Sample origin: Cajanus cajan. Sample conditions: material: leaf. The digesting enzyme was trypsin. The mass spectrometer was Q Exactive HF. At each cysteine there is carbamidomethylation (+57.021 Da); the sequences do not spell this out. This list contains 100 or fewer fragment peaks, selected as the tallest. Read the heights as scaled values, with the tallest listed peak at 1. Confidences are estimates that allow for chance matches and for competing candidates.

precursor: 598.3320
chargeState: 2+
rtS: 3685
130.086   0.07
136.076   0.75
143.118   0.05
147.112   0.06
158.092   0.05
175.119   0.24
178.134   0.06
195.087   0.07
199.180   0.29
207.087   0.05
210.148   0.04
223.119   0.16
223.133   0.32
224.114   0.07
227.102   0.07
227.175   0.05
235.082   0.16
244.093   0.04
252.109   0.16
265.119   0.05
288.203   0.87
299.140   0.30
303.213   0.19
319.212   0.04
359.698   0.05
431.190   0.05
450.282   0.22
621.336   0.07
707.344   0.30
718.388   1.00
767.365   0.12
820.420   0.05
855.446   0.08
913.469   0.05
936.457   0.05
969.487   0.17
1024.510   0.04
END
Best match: LLNHPAFDLR
Reliability: 0.99
Modifications: none
Elemental formula: C55H86N16O14
Calculated monoisotopic mass: 1194.6509 Da
Error: -1.2 ppm
Protein's organism: Cajanus cajan
Measured neutral mass: 1194.649 Da
Residues whose order the peaks leave open: A6-D8
Ion assignments: 175.119 [y1]; 288.203 [y2]; 621.336 [y5]; 718.388 [y6]; 359.698 [y6(2+)]; 855.446 [y7]; 969.487 [y8]; 227.175 [b2]; 158.092 [y1-NH3]; 199.180 [a2]; 224.114 [internal NH-CO]; 252.109 [internal NH]; 431.190 [internal PAFD]